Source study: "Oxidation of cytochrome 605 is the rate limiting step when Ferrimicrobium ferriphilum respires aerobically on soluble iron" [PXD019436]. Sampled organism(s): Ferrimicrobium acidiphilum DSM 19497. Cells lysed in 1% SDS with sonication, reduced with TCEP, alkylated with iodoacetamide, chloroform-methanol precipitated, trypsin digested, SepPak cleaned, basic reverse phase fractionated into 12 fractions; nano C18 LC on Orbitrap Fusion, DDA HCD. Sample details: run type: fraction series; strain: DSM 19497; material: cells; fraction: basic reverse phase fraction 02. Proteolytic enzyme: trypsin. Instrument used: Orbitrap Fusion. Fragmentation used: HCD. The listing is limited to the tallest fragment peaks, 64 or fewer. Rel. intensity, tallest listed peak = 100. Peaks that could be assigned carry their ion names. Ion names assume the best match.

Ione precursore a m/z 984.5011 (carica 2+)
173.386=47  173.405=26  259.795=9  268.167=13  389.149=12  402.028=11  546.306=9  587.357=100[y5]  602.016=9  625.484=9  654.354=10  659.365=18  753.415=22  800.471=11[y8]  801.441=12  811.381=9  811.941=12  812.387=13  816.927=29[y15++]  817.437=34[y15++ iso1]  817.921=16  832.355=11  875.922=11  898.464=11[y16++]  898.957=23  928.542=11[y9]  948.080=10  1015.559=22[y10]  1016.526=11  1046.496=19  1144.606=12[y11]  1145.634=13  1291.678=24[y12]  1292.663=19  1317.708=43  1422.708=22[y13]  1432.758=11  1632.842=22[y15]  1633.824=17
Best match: TAYPLMFESQGGVPPFVK (0.99)
Formula: C93H138N20O25S
Bonds covered: 9 of 17
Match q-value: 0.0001
Protein's organism: Ferrimicrobium acidiphilum
Observed mass: 1966.988 Da
Order not fixed by the main ion series: T1-A2, P4-L5, G11-V13, P14-K18